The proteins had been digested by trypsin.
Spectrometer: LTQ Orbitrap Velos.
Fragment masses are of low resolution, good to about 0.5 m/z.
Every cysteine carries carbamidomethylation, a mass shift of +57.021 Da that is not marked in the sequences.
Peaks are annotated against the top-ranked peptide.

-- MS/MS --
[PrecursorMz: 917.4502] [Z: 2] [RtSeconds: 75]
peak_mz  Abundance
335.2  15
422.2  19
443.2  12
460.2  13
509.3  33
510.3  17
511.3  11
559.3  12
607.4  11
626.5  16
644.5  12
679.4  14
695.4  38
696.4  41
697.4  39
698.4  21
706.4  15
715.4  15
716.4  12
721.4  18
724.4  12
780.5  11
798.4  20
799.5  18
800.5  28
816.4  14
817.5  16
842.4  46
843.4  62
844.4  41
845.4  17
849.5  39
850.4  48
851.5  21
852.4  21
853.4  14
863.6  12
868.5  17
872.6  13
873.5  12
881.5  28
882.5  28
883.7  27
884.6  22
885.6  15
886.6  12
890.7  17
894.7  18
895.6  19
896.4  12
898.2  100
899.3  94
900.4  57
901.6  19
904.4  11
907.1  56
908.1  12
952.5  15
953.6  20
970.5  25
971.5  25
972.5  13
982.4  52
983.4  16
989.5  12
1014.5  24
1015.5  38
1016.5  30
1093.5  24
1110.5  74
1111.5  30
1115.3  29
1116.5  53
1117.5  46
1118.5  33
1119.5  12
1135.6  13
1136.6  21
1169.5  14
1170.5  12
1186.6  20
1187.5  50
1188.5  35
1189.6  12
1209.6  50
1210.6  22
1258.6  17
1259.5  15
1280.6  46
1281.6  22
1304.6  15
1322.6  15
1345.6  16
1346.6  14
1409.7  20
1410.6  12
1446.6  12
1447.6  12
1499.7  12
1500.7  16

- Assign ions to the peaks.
  335.2 y3 +STK
721.4 y7
868.5 y8 +F
982.4 y9 +N
1110.5 y10 +Q
1209.6 y11 +V
1280.6 y12 +A
1500.7 y14 +GY
800.5 y15++ +V
724.4 b7
1499.7 b14
1093.5 y10-NH3
607.4 b6-H2O
706.4 b7-H2O
696.4 a7
983.4 y9 M+1
1111.5 y10 M+1

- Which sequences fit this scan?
  FSVGYAVQNFDATVSTK (high)

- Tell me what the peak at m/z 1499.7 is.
  The signal at m/z 1499.7 is annotated b14: the first 14 residues (FSVGYAVQNFDATV), charge 1+.